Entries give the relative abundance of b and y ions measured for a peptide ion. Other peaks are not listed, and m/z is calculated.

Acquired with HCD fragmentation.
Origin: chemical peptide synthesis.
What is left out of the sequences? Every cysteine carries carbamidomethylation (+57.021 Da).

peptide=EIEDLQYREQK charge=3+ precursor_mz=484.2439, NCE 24
147.11 [1] "y1"
243.13 [2] "b2"
275.17 [3] "y2"
280.66 [2] "y4^2+"
362.19 [11] "y5^2+"
426.22 [15] "y6^2+"
482.76 [23] "y7^2+"
540.28 [55] "y8^2+"
604.80 [100] "y9^2+"
661.34 [3] "y10^2+"
723.38 [3] "y5"
851.44 [1] "y6"

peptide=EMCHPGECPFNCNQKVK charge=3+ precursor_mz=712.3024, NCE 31
147.11 [9] "y1"
246.18 [5] "y2"
374.28 [3] "y3"
421.12 [2] "b3"
445.73 [2] "y7^2+"
502.33 [1] "y4"
558.18 [9] "b4"
567.79 [15] "y9^2+"
616.38 [2] "y5"
647.81 [5] "y10^2+"
712.33 [100] "y11^2+"
740.84 [2] "y12^2+"
776.41 [10] "y6"
789.36 [35] "y13^2+"
841.30 [5] "b7"
857.89 [6] "y14^2+"
890.45 [20] "y7"
937.91 [9] "y15^2+"
994.90 [2] "b16^2+"
1001.33 [15] "b8"
1037.52 [5] "y8"
1134.57 [10] "y9"

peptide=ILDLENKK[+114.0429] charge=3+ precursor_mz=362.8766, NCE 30
227.18 [39] "b2"
261.16 [51] "y1"
342.20 [42] "b3"
373.21 [10] "y5^2+"
389.25 [100] "y2"
455.29 [3] "b4"
503.29 [93] "y3"
632.34 [98] "y4"
698.37 [5] "b6"
745.42 [50] "y5"
860.45 [56] "y6"

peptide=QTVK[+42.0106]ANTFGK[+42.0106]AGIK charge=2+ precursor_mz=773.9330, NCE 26
147.11 [9] "y1"
230.11 [17] "b2"
260.20 [3] "y2"
317.22 [16] "y3"
329.18 [22] "b3"
388.26 [18] "y4"
499.29 [8] "b4"
558.36 [4] "y5"
570.32 [4] "b5"
609.85 [19] "y11^2+"
615.38 [28] "y6"
659.38 [17] "y12^2+"
709.90 [3] "y13^2+"
762.45 [25] "y7"
863.50 [25] "y8"
977.54 [75] "y9"
989.51 [1] "b9"
1048.58 [100] "y10"
1218.68 [51] "y11"
1317.75 [21] "y12"
1418.80 [3] "y13"

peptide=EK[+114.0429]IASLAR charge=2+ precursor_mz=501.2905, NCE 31
175.12 [14] "y1"
246.16 [9] "y2"
359.24 [9] "y3"
372.19 [9] "b2"
414.23 [6] "b7^2+"
436.77 [4] "y7^2+"
446.27 [33] "y4"
485.27 [5] "b3"
517.31 [90] "y5"
630.39 [100] "y6"
872.53 [1] "y7"

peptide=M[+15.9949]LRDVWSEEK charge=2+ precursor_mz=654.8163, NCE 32
147.11 [96] "y1"
261.13 [3] "b2"
276.16 [100] "y2"
405.20 [17] "y3"
409.20 [7] "b6^2+"
417.23 [6] "b3"
452.72 [9] "b7^2+"
492.23 [47] "y4"
517.24 [2] "b8^2+"
524.76 [1] "y8^2+"
532.25 [20] "b4"
581.30 [9] "y9^2+"
631.32 [35] "b5"
678.31 [21] "y5"
777.38 [16] "y6"
817.40 [49] "b6"
892.40 [11] "y7"
904.43 [33] "b7"
1033.48 [85] "b8"
1048.51 [3] "y8"
1162.52 [48] "b9"

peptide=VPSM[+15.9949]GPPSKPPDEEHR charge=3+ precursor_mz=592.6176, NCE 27
175.12 [4] "y1"
197.13 [6] "b2"
284.16 [3] "b3"
312.18 [7] "y2"
391.68 [3] "y6^2+"
431.20 [5] "b4"
440.20 [100] "y7^2+"
488.22 [4] "b5"
497.75 [10] "b10^2+"
504.25 [4] "y8^2+"
570.26 [4] "y4"
596.29 [4] "y10^2+"
644.82 [18] "y11^2+"
673.33 [17] "y12^2+"
732.84 [4] "b14^2+"
746.85 [8] "y13^2+"
769.35 [8] "b8"
782.34 [19] "y6"
790.36 [25] "y14^2+"
801.37 [3] "b15^2+"
838.89 [15] "y15^2+"
879.40 [23] "y7"
897.45 [22] "b9"

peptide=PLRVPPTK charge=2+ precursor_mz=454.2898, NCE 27
147.11 [100] "y1"
211.14 [7] "b2"
282.19 [84] "b5^2+"
330.71 [55] "b6^2+"
345.21 [23] "y3"
367.25 [44] "b3"
381.24 [30] "b7^2+"
442.27 [38] "y4"
466.31 [58] "b4"
541.33 [8] "y5"
563.37 [23] "b5"
697.44 [18] "y6"
761.47 [92] "b7"
810.52 [25] "y7"

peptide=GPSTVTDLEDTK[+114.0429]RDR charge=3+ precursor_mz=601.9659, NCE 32
155.08 [15] "b2"
175.12 [11] "y1"
242.11 [6] "b3"
343.16 [1] "b4"
395.22 [15] "y5^2+"
452.73 [7] "y6^2+"
517.25 [2] "y7^2+"
573.80 [30] "y8^2+"
631.31 [11] "y9^2+"
681.83 [70] "y10^2+"
731.37 [52] "y11^2+"
781.89 [43] "y12^2+"
789.43 [4] "y5"
825.41 [100] "y13^2+"
904.46 [2] "y6"

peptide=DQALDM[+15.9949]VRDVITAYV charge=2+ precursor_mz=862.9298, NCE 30
118.09 [5] "y1"
244.09 [62] "b2"
281.15 [100] "y2"
315.13 [49] "b3"
352.19 [5] "y3"
428.21 [12] "b4"
530.74 [26] "b9^2+"
580.27 [40] "b10^2+"
636.82 [12] "b11^2+"
687.34 [21] "b12^2+"
722.86 [9] "b13^2+"
936.51 [13] "y8"
1060.47 [12] "b9"
1159.54 [41] "b10"
1272.63 [48] "b11"
1297.65 [10] "y11"
1373.67 [12] "b12"
1444.71 [46] "b13"

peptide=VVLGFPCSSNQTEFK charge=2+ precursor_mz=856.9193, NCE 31
147.11 [11] "y1"
199.14 [27] "b2"
294.18 [9] "y2"
312.23 [4] "b3"
369.25 [10] "b4"
524.27 [4] "y4"
599.26 [52] "y10^2+"
652.33 [3] "y5"
672.80 [6] "y11^2+"
766.37 [7] "y6"
853.41 [5] "y7"
940.44 [13] "y8"
1100.47 [10] "y9"
1197.52 [100] "y10"
1344.59 [5] "y11"
1401.61 [13] "y12"
1514.69 [7] "y13"

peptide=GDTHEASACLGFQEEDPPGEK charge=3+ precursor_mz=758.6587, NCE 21
147.11 [11] "y1"
430.23 [10] "y4"
465.17 [12] "b9^2+"
514.73 [19] "y9^2+"
521.72 [11] "b10^2+"
527.28 [100] "y5"
550.23 [22] "b11^2+"
588.26 [16] "y10^2+"
616.78 [9] "y11^2+"
623.76 [22] "b12^2+"
642.31 [23] "y6"
673.32 [16] "y12^2+"
687.79 [18] "b13^2+"
752.31 [56] "b14^2+"
769.31 [10] "b8"
771.35 [32] "y7"
816.83 [8] "b15^2+"
874.35 [22] "b16^2+"
900.39 [46] "y8"
929.34 [20] "b9"
1028.45 [39] "y9"
1042.43 [31] "b10"
1099.45 [34] "b11"
1175.52 [10] "y10"
1232.54 [18] "y11"
1246.52 [21] "b12"

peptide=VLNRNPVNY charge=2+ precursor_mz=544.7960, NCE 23
182.08 [11] "y1"
213.16 [10] "b2"
296.12 [63] "y2"
299.18 [3] "b5^2+"
347.70 [19] "b6^2+"
397.24 [11] "b7^2+"
454.26 [40] "b8^2+"
483.30 [4] "b4"
492.25 [10] "y4"
495.26 [3] "y8^2+"
597.35 [24] "b5"
606.29 [3] "y5"
694.40 [3] "b6"
762.39 [2] "y6"
793.47 [100] "b7"
876.43 [24] "y7"
907.51 [14] "b8"
989.52 [3] "y8"